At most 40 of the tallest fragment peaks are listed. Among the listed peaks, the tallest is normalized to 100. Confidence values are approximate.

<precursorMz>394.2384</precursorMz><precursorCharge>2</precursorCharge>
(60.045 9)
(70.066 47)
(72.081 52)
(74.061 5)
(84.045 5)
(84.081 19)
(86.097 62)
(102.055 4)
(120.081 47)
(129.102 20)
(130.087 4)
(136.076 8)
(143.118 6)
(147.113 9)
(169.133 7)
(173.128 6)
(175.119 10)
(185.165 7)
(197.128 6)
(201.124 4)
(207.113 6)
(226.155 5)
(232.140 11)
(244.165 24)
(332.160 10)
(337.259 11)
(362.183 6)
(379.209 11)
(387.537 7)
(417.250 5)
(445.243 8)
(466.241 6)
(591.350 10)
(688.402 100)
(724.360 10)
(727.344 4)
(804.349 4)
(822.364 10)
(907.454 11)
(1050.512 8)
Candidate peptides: {"VPSFIPK": "95%"}
PTMs: none
Molecular formula: C39H62N8O9
Monoisotopic mass: 786.4640 Da
Precursor error: -2.2 ppm
Matched intensity: 73%
Cleavages seen: 4 of 6
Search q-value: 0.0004
Annotation: 688.402 = y6, 86.097 = Imm-L/I, 72.081 = Imm-V, 70.066 = Imm-P, 120.081 = Imm-F, 244.165 = y2, 129.102 = y1-H2O, 84.081 = Imm-K-NH3, 591.350 = y5, 332.160 = PSF internal, 60.045 = Imm-S, 147.113 = y1, 445.243 = PSFI internal, 169.133 = a2, 197.128 = b2, 226.155 = y2-H2O, 130.087 = y1-NH3

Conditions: The sample under study is from Arabidopsis thaliana. Recorded for this sample: strain: Col-0; material: root; treatment: biotin 150 µM, 1 h; extract: streptavidin pull-down of biotinylated proteins. The digest was prepared with trypsin. For these measurements the instrument was Q Exactive HF. Charge deconvolution was applied to those fragments whose charge was readable.